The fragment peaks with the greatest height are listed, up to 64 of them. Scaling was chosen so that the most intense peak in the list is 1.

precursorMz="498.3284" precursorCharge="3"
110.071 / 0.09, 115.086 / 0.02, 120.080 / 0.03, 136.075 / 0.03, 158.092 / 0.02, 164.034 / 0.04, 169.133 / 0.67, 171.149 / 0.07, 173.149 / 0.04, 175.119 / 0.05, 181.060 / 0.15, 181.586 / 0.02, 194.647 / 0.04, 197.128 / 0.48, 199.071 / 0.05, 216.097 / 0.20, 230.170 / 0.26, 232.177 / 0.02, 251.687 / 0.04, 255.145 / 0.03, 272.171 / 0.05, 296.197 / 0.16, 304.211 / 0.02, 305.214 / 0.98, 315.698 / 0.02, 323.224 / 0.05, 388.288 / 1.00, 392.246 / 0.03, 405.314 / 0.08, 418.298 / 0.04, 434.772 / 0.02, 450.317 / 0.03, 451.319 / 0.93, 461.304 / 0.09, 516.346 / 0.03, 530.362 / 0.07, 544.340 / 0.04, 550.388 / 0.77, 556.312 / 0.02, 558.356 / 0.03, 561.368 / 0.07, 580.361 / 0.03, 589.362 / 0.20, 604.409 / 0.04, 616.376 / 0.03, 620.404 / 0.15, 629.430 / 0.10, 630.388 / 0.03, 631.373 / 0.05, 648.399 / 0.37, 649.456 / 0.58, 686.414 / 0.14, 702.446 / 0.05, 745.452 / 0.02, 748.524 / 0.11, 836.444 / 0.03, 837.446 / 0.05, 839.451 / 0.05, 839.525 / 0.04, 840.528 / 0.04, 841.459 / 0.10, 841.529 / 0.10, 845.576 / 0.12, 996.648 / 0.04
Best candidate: SQK(+304.21)PVVVK(+304.21)
Confidence in the match: very high
Calculated monoisotopic mass: 1491.9634 Da
Error: -0.0 ppm
Matched intensity: 50%
Bonds covered: 6 of 7
Organism: Mus musculus
Precursor neutral mass: 1491.963 Da
Residues the ladder does not order: S1-Q2
Annotated peaks:
110.071 / 0.09 "none", 115.086 / 0.02 "none", 120.080 / 0.03 "none", 136.075 / 0.03 "none", 158.092 / 0.02 "none", 164.034 / 0.04 "none", 169.133 / 0.67 "none", 171.149 / 0.07 "none", 173.149 / 0.04 "none", 175.119 / 0.05 "none", 181.060 / 0.15 "none", 181.586 / 0.02 "none", 194.647 / 0.04 "none", 197.128 / 0.48 "none", 199.071 / 0.05 "b2-NH3", 216.097 / 0.20 "b2", 230.170 / 0.26 "none", 232.177 / 0.02 "none", 251.687 / 0.04 "none", 255.145 / 0.03 "none", 272.171 / 0.05 "none", 296.197 / 0.16 "internal PVV", 304.211 / 0.02 "none", 305.214 / 0.98 "tag ion", 315.698 / 0.02 "b3-H2O²⁺", 323.224 / 0.05 "none", 388.288 / 1.00 "none", 392.246 / 0.03 "none", 405.314 / 0.08 "none", 418.298 / 0.04 "none", 434.772 / 0.02 "none", 450.317 / 0.03 "none", 451.319 / 0.93 "y1", 461.304 / 0.09 "none", 516.346 / 0.03 "none", 530.362 / 0.07 "none", 544.340 / 0.04 "none", 550.388 / 0.77 "y2", 556.312 / 0.02 "none", 558.356 / 0.03 "none", 561.368 / 0.07 "none", 580.361 / 0.03 "none", 589.362 / 0.20 "none", 604.409 / 0.04 "none", 616.376 / 0.03 "none", 620.404 / 0.15 "a3", 629.430 / 0.10 "internal K(+304.21)PV", 630.388 / 0.03 "b3-H2O", 631.373 / 0.05 "b3-NH3", 648.399 / 0.37 "b3", 649.456 / 0.58 "y3", 686.414 / 0.14 "none", 702.446 / 0.05 "none", 745.452 / 0.02 "b4", 748.524 / 0.11 "y4", 836.444 / 0.03 "none", 837.446 / 0.05 "none", 839.451 / 0.05 "none", 839.525 / 0.04 "none", 840.528 / 0.04 "none", 841.459 / 0.10 "none", 841.529 / 0.10 "none", 845.576 / 0.12 "y5", 996.648 / 0.04 "none"

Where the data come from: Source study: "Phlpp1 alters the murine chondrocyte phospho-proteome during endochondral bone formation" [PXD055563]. The biological material was derived from Mus musculus. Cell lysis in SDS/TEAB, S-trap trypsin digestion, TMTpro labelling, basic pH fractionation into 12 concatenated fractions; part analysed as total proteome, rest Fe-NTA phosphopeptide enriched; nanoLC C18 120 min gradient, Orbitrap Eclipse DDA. The sample: material: chondrocytes; extract: total protein (unenriched); fraction: 10. Protease: trypsin.